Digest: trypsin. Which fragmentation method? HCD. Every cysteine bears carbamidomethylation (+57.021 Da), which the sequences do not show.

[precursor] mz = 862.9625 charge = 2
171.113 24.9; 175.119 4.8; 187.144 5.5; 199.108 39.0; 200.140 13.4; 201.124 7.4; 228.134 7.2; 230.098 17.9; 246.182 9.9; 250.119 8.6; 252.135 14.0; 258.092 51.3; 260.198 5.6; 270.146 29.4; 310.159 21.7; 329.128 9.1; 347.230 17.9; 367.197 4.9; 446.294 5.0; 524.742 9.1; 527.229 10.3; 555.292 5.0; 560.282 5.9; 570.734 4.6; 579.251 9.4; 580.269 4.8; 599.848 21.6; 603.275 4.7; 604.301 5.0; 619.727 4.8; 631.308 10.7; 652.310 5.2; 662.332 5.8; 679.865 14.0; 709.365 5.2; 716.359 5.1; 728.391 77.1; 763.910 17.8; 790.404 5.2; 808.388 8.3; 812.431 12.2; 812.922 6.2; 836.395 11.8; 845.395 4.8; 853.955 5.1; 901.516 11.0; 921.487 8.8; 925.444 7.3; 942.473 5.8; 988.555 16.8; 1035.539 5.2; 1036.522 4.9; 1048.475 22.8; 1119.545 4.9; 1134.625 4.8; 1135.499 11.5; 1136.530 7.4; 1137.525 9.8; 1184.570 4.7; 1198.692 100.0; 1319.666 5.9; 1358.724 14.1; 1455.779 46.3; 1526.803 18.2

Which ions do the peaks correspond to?
ion	m/z
y2	246.182
y3	347.230
y4	446.294
y6	901.516
y7	988.555
y9	1198.692
y9^2+	599.848
y10	1358.724
y10^2+	679.865
y11	1455.779
y11^2+	728.391
y12	1526.803
y12^2+	763.910
y13^2+	812.431
b2	199.108
b3	270.146
b4	367.197
b5	527.229
b9	925.444
b3-H2O	252.135
b10-H2O^2+	631.308
a2	171.113
precursor-H2O^2+	853.955
internal LS	201.124
internal PC-CO	230.098
internal PC	258.092
internal APC	329.128

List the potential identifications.
TPAPCPLSTK(bio)VTVK, fairly high, 90%

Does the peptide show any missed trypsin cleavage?
Missed cleavages: none.